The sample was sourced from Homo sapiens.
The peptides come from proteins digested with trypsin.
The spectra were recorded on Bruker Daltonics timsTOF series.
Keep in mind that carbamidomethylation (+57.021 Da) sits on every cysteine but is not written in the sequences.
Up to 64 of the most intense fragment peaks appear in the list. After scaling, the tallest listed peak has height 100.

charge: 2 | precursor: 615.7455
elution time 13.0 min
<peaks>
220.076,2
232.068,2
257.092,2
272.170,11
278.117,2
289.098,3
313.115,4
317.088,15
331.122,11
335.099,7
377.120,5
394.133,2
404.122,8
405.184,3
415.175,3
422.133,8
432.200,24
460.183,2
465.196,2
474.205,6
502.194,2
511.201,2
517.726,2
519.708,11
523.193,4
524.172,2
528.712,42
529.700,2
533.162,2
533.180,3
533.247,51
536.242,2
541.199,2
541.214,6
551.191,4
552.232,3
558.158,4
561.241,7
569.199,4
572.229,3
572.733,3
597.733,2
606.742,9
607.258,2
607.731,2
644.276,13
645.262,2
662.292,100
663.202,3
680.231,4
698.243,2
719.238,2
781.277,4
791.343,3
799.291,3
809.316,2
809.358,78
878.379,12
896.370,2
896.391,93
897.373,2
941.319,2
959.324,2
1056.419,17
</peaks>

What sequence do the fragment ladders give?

The precursor's neutral mass is 1229.476 Da, given m/z 615.7455 and charge 2+.

The y ions, taken from the C-terminus, build up from water plus a proton (19.018):
y2 272.170: +253.152 = possibly P + R
y3 432.200: +160.030 = C(+57.02)
y4 533.247: +101.047 = T
y5 662.292: +129.045 = E
y6 809.358: +147.066 = F
y7 896.391: +87.033 = S
y8 1056.419: +160.028 = C(+57.02)
From the last y ion up to MH+: 174.06 = a gap consistent with S + S

Starting from a proton (1.007), the b series reads from the N-terminus:
b 335.099: +334.092 = a gap that this step does not resolve
b 422.133: +87.034 = S
b 569.199: +147.066 = F
b 698.243: +129.044 = E
b 799.291: +101.048 = T
b 959.324: +160.033 = C(+57.02)
Subtract the last b ion from the whole peptide (MH+, less water): 253.15 = possibly P + R

The steps fix [174.06 Da]CSFETC[253.152 Da], where a mass stands for residues that they leave open.

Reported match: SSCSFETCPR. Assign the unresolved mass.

174.06 = SS (calculated 174.064)
253.152 = PR (calculated 253.154)
Peptide mass: 1229.481 Da (calculated).

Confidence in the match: 99%
Marked peaks: 272.170 (y2) | 317.088 (b3-H2O) | 335.099 (b3) | 404.122 (b4-H2O) | 405.184 (y6(2+)) | 415.175 (y3-NH3) | 422.133 (b4) | 432.200 (y3) | 465.196 (int SFET) | 519.708 (y8-H2O(2+)) | 528.712 (y8(2+)) | 533.247 (y4) | 551.191 (b5-H2O) | 569.199 (b5) | 572.229 (y9(2+)) | 572.733 (y9(2+)+i) | 606.742 (parent-H2O(2+)) | 644.276 (y5-H2O) | 645.262 (y5-NH3) | 662.292 (y5) | 680.231 (b6-H2O) | 698.243 (b6) | 781.277 (b7-H2O) | 791.343 (y6-H2O) | 799.291 (b7) | 809.358 (y6) | 878.379 (y7-H2O) | 896.391 (y7) | 941.319 (b8-H2O) | 959.324 (b8) | 1056.419 (y8)